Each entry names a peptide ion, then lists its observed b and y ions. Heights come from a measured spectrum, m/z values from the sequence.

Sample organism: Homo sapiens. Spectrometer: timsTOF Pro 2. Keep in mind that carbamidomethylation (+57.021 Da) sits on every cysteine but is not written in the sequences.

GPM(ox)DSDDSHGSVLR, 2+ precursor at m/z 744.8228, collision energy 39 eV
[387.271,86] <y(3)>
[417.144,100] <b(4)>
[474.303,95] <y(4)>
[531.325,60] <y(5)>
[668.384,18] <y(6)>
[734.230,95] <b(7)>
[755.416,72] <y(7)>
[870.443,48] <y(8)>
[985.470,82] <y(9)>
[1072.502,86] <y(10)>
[1187.529,14] <y(11)>

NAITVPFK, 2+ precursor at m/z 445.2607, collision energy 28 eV
[294.181,41] <y(2)>
[299.171,65] <b(3)>
[391.234,100] <y(3)>
[400.219,42] <b(4)>
[490.302,46] <y(4)>
[591.350,47] <y(5)>
[704.434,48] <y(6)>
[775.471,13] <y(7)>

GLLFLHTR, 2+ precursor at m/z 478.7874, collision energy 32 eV
[276.167,33] <y(2)>
[284.197,46] <b(3)>
[413.226,48] <y(3)>
[526.310,53] <y(4)>
[673.378,100] <y(5)>
[786.462,51] <y(6)>